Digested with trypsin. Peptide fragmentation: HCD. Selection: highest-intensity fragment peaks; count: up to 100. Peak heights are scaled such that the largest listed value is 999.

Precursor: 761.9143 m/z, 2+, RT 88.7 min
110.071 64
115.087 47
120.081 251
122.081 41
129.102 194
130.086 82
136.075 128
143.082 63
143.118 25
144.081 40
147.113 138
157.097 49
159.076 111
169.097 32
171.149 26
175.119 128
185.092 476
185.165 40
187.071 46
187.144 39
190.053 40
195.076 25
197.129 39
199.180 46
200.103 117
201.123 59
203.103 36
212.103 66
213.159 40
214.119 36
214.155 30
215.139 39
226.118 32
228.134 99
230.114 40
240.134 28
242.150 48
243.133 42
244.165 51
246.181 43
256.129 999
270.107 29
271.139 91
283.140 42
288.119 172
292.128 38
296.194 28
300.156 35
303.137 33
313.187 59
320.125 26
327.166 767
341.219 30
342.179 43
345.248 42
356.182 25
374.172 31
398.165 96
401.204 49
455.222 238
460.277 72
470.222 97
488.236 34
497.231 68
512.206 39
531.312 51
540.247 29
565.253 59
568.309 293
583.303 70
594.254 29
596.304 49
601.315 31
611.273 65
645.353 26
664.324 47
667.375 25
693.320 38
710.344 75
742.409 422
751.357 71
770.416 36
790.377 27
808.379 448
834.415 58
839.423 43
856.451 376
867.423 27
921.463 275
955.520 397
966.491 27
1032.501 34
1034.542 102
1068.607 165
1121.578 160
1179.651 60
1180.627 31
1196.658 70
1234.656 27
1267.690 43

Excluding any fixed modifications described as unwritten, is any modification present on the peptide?
Yes, the peptide carries acetylation on the N-terminus.

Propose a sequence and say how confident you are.
(+42.01)-AAAAQLVNPNADVVK (very strong)

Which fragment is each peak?
internal AA-CO: 115.087
y1-H2O: 129.102
y1-NH3: 130.086
internal AA: 143.082
y1: 147.113
a2: 157.097
internal AD-CO: 159.076
b2: 185.092
internal LV-CO: 185.165
internal AD: 187.071
internal AQ: 200.103
internal NP: 212.103
internal LV: 213.159
internal VN: 214.119
internal QL-CO: 214.155
a3: 228.134
internal QL: 242.150
y2: 246.181
b3: 256.129
internal AAQ: 271.139
internal PNA: 283.140
internal AQL: 313.187
b4: 327.166
internal QLV: 341.219
internal AAAQ: 342.179
y3: 345.248
internal PNAD: 398.165
b5: 455.222
y4: 460.277
internal PNADV: 497.231
y5: 531.312
b6: 568.309
internal PNADVV: 596.304
y6: 645.353
b7: 667.375
y7: 742.409
y8-NH3: 839.423
y8: 856.451
y9: 955.520
y10: 1068.607
y11: 1196.658
y12: 1267.690